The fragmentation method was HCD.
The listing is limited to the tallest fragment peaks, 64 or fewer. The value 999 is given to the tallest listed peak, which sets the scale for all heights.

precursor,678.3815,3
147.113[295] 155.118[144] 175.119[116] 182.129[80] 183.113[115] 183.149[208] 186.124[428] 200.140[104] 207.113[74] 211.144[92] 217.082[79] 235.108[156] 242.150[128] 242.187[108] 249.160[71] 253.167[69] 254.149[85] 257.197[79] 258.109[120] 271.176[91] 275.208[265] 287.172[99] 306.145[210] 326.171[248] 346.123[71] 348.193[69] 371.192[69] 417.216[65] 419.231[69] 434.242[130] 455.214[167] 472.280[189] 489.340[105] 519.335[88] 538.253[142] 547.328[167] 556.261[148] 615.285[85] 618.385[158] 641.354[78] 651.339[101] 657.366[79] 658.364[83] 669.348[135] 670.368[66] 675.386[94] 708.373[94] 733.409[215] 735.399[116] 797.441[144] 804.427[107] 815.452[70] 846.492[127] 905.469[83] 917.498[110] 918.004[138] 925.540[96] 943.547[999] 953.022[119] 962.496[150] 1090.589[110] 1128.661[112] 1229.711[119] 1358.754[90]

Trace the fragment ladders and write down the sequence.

The precursor's neutral mass is 2032.123 Da, given m/z 678.3815 and charge 3+.

Beginning at water plus a proton (19.018), read the y ions from the C-terminus:
y1 147.113: +128.095 = K
y2 275.208: +128.095 = K
y4 489.340: +214.132 = a gap that could be L/I + T
y5 618.385: +129.045 = E
y6 733.409: +115.024 = D
y7 846.492: +113.083 = L/I
y8 943.547: +97.055 = P
y10 1128.661: +185.114 = a gap that could be G + K
y11 1229.711: +101.050 = T
y12 1358.754: +129.043 = E
Mass difference, last y ion to MH+: 674.38 = a gap, not read here

We read the b series from the N-terminus, starting from a proton (1.007):
b2 200.140: +199.133 = a gap that could be A + K
b3 271.176: +71.036 = A
b4 434.242: +163.066 = Y
b5 547.328: +113.086 = L/I
b6 675.386: +128.058 = Q
b7 804.427: +129.041 = E
b8 905.469: +101.042 = T
b9 962.496: +57.027 = G
b10 1090.589: +128.093 = K

What the steps support is [199.133]AYLQETGKPLDE[214.132]KK; they leave the rest open. L is written for L/I.

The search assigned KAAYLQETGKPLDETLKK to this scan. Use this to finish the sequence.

199.133 Da is KA, whose residues add up to 199.132.
214.132 Da is TL, whose residues add up to 214.132.
Peptide mass: 2032.120 Da (calculated).

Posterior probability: 99%
Ion assignments: 147.113: y1+, 275.208: y2+, 489.340: y4+, 618.385: y5+, 733.409: y6+, 846.492: y7+, 943.547: y8+, 472.280: y8++, 1128.661: y10+, 1229.711: y11+, 1358.754: y12+, 917.498: y16++, 953.022: y17++, 200.140: b2+, 271.176: b3+, 434.242: b4+, 547.328: b5+, 675.386: b6+, 804.427: b7+, 905.469: b8+, 962.496: b9+, 1090.589: b10+, 257.197: y2-H2O+, 925.540: y8-H2O+, 735.399: y13-NH3++, 182.129: b2-H2O+, 183.113: b2-NH3+, 253.167: b3-H2O+, 254.149: b3-NH3+, 417.216: b4-NH3+, 657.366: b6-H2O+, 183.149: internal PL-CO, 186.124: internal GK, 207.113: internal AY-CO, 211.144: internal PL, 235.108: internal AY, 242.150: internal LQ, 242.187: internal LK, 258.109: internal QE, 287.172: internal TGK, 306.145: internal AAY, 326.171: internal PLD, 346.123: internal DET, 348.193: internal AYL, 371.192: internal LQE, 419.231: internal AAYL, 455.214: internal PLDE, 556.261: internal PLDET, 669.348: internal PLDETL, 918.004: y16++ isotope